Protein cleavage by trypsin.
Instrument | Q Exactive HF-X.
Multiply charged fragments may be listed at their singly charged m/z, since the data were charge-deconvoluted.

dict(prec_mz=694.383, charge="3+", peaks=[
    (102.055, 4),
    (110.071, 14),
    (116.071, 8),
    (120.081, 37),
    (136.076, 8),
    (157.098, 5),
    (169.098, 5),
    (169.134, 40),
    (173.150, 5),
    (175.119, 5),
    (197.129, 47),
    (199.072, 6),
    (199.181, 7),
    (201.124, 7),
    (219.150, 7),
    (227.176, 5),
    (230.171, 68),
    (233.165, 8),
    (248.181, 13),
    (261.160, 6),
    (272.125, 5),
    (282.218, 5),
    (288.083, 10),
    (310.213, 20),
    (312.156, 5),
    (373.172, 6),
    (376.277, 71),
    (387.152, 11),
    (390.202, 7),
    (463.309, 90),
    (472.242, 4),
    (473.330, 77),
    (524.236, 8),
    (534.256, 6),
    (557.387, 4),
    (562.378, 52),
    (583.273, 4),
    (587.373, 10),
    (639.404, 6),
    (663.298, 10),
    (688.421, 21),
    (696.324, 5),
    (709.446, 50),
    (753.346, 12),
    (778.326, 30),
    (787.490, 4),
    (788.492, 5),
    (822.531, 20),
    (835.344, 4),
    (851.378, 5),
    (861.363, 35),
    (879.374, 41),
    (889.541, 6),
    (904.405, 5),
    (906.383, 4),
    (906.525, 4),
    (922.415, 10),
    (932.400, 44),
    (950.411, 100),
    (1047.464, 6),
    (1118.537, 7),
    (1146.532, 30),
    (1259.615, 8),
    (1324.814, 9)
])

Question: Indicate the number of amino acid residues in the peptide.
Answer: Its length is 15 residues.

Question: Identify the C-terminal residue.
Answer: Residue: lysine (K).

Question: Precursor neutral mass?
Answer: The m/z less the proton mass (1.00728), all multiplied by 3, is 2080.127 Da.

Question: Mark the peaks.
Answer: [(376.277, "y1"), (463.309, "y2"), (562.378, "y3"), (709.446, "y4"), (822.531, "y5"), (390.202, "b1"), (534.256, "b3"), (663.298, "b4"), (778.326, "b5"), (879.374, "b6"), (950.411, "b7"), (1047.464, "b8"), (1146.532, "b9"), (1259.615, "b10"), (861.363, "b6-18"), (932.400, "b7-18"), (851.378, "a6"), (922.415, "a7"), (1118.537, "a9"), (169.098, "internal-AP"), (169.134, "internal-PV-28"), (197.129, "internal-PV"), (199.181, "internal-II-28"), (227.176, "internal-II"), (233.165, "internal-IF-28"), (261.160, "internal-IF"), (310.213, "internal-PVI"), (102.055, "imm E"), (120.081, "imm F"), (230.171, "whole tag")]

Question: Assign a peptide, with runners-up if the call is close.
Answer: (+229.16)-C(+57.02)GSEDTAPVIIFVSK(+229.16)
Confidence: firm, 99%
Alternatives: n/a

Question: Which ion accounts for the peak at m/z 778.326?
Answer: That's b5 at m/z 778.326, in other words the first 5 residues (CGSED), charge 1+.

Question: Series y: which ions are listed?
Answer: y1, y2, y3, y4 and y5.

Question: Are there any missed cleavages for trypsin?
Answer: None.

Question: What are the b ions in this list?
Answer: b1, b3, b4, b5, b6, b7, b8, b9 and b10.